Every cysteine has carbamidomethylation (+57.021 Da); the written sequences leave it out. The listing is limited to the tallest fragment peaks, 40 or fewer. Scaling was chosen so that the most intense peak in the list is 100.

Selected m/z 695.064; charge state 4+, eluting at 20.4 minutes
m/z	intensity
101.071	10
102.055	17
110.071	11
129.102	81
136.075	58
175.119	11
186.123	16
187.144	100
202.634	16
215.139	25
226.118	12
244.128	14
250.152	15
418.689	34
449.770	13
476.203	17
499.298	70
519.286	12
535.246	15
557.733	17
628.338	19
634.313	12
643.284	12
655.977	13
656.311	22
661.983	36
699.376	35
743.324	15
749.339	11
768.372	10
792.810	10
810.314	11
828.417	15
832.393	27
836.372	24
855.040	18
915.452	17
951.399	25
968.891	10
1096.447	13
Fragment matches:
- 102.055: E immonium
- 129.102: y1-H2O
- 136.075: Y immonium
- 187.144: a2
- 202.634: y3(2+)
- 215.139: b2
- 244.128: int(DK)
- 418.689: y7(2+)
- 449.770: b8(2+)
- 476.203: y8(2+)
- 519.286: y4
- 557.733: y9(2+)
- 634.313: y5
- 749.339: y6
- 810.314: y14(2+)
- 832.393: b15(2+)
- 836.372: y7
- 855.040: y22(3+)
- 951.399: y8
- 1096.447: y19(2+)
Peptide call: TLDKKPSKEMSSDSEYDSDDDRTK, 90%
Formula: C112H181N31O49S; Matched intensity: 59%; Backbone bonds with an ion: 11 of 23; Protein match: Eukaryotic translation initiation factor 5B (EIF5B, O60841); Protein positions: 578-601; Observed mass: 2776.227 Da; Order not fixed by the main ion series: T1-L2, D3-K5, P6-K8, E9-M10, S11-E15, R22-K24

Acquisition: The biological source of the sample is Homo sapiens. Sample conditions: method: strong cation exchange fractionation; extract: strong cation exchange peptide fraction; fraction: SCX fraction 5. Cleavage enzyme: trypsin. Fragmentation | HCD.